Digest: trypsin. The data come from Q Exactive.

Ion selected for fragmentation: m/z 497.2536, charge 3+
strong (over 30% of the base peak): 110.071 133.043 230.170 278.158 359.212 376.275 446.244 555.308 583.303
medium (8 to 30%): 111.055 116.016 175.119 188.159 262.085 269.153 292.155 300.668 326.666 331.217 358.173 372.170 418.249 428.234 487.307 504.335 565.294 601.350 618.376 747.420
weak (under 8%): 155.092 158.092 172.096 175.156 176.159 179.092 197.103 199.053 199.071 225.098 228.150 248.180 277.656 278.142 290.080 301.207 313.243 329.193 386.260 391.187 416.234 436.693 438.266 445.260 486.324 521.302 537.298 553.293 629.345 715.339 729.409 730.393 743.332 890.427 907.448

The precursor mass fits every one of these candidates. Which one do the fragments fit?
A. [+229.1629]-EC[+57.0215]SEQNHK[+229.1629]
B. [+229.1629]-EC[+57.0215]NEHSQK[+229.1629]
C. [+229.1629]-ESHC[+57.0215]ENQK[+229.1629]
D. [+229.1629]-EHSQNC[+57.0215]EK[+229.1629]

Choice C ([+229.1629]-ESHC[+57.0215]ENQK[+229.1629]). b and y ions matched to peaks: 2 for A, 3 for B, 12 for C and 5 for D.

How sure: firm
Labelled peaks: 110.07: immonium H, 133.04: immonium C(cam), 197.10: int(SH-CO), 225.10: int(SH), 230.17: intact tag, 262.09: int(C[+57.0215]E-CO), 290.08: int(C[+57.0215]E), 292.16: b3 2+, 331.22: a1, 359.21: b1, 372.17: b4 2+, 376.28: y1, 418.25: a2, 428.23: b2-H2O, 436.69: b5 2+, 446.24: b2, 486.32: y2-H2O, 487.31: y2-NH3, 504.34: y2, 555.31: a3, 565.29: b3-H2O, 583.30: b3, 601.35: y3-NH3, 618.38: y3, 715.34: a4, 729.41: y4-H2O, 730.39: y4-NH3, 743.33: b4, 747.42: y4, 890.43: y5-NH3, 907.45: y5